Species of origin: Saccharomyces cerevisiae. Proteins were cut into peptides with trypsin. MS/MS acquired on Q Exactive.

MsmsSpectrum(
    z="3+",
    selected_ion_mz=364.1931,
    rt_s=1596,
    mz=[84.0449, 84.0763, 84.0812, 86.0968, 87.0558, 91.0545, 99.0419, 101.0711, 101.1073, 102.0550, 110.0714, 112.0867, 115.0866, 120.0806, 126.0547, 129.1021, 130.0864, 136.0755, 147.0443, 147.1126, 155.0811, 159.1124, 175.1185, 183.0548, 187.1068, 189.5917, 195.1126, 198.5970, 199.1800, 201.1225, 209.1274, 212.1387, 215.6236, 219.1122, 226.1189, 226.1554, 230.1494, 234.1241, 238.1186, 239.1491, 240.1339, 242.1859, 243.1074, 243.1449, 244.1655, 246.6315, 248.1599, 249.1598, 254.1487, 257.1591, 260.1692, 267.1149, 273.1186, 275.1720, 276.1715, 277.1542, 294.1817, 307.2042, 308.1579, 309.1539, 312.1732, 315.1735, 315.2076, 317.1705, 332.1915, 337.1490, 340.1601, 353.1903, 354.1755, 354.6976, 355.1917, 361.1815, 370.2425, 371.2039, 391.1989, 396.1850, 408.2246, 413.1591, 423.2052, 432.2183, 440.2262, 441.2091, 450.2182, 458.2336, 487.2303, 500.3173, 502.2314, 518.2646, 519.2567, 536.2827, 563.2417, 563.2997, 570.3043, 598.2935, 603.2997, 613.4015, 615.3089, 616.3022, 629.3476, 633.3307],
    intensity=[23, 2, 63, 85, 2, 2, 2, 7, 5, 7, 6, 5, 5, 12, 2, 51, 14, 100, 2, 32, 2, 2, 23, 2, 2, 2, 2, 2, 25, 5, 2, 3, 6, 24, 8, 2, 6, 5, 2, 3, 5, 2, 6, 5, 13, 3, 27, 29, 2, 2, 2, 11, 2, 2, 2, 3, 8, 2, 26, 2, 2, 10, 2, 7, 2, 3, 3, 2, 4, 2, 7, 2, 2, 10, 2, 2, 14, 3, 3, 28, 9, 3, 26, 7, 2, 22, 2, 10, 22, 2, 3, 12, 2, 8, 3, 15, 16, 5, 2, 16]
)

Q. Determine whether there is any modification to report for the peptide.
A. Modifications to report: none.

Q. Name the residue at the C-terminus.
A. Lysine (K).

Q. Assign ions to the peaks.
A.
  84.0812 immonium K-NH3
  129.1021 y1-H2O
  147.1126 y1
  84.0449 immonium Q-NH3
  519.2567 y4-NH3
  633.3307 y5
  130.0864 y1-NH3
  408.2246 y3
  120.0806 immonium F
  371.2039 b3
  440.2262 b4-H2O
  226.1189 b2-NH3
  294.1817 y2
  101.0711 immonium Q
  458.2336 b4
  317.1705 y5^2
  243.1449 b2
  101.1073 a1
  616.3022 y5-NH3
  354.1755 b3-NH3
  441.2091 b4-NH3
  277.1542 y2-NH3
  391.1989 y3-NH3
  87.0558 immonium N
  536.2827 y4
  353.1903 b3-H2O
  276.1715 y2-H2O

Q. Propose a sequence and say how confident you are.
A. KNQSPQNFK (0.99)

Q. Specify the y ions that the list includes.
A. y1, y2, y3, y4 and y5.

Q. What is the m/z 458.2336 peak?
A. The peak at m/z 458.2336 is assigned to b4, which represents the first 4 residues (KNQS), charge 1+.